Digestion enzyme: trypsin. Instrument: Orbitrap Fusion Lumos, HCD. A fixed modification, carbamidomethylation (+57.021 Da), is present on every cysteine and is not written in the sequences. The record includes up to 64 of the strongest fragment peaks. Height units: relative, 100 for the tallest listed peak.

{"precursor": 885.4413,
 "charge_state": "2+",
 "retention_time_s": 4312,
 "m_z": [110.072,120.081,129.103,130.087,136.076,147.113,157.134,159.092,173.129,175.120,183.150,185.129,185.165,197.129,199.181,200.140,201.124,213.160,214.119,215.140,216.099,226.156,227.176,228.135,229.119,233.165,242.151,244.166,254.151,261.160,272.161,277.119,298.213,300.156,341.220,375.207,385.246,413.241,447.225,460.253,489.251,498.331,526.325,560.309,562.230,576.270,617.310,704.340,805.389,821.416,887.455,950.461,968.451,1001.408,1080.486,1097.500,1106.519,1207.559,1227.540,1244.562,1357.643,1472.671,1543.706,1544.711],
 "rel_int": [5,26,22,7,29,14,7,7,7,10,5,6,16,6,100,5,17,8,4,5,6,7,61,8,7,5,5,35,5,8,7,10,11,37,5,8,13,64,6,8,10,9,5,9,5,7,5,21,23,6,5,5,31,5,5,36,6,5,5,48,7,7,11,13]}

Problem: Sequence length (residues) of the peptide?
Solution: Residue count: 15.

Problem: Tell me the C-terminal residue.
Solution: Lysine, written K.

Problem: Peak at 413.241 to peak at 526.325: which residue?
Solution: The separation is 113.084, consistent with leucine or isoleucine (L/I) at residue mass 113.084.

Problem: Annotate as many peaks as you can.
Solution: 120.081 (imm. F) | 129.103 (y1-H2O+) | 130.087 (y1-NH3+) | 136.076 (imm. Y) | 147.113 (y1+) | 157.134 (int. IA-CO) | 185.129 (int. IA) | 199.181 (a2+) | 201.124 (int. DI-CO) | 216.099 (int. SQ) | 226.156 (y2-H2O+) | 227.176 (b2+) | 229.119 (int. DI) | 233.165 (int. IF-CO) | 244.166 (y2+) | 261.160 (int. IF) | 277.119 (int. FE) | 298.213 (b3+) | 300.156 (int. IAD) | 375.207 (y3+) | 385.246 (a4+) | 413.241 (b4+) | 447.225 (int. ADIF) | 489.251 (y4+) | 498.331 (a5+) | 526.325 (b5+) | 617.310 (y5+) | 704.340 (y6+) | 805.389 (y7+) | 968.451 (y8+) | 1097.500 (y9+) | 1227.540 (y10-NH3+) | 1244.562 (y10+) | 1357.643 (y11+) | 1472.671 (y12+) | 1543.706 (y13+) | 1544.711 (y13+ 13C)

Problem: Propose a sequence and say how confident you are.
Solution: IIADIFEYTSQNMPK (prob. 99%)

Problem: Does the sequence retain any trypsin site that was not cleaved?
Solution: Missed sites: 0.

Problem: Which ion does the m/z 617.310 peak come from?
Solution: That's y5+ at m/z 617.310, in other words the last 5 residues (QNMPK), charge 1+.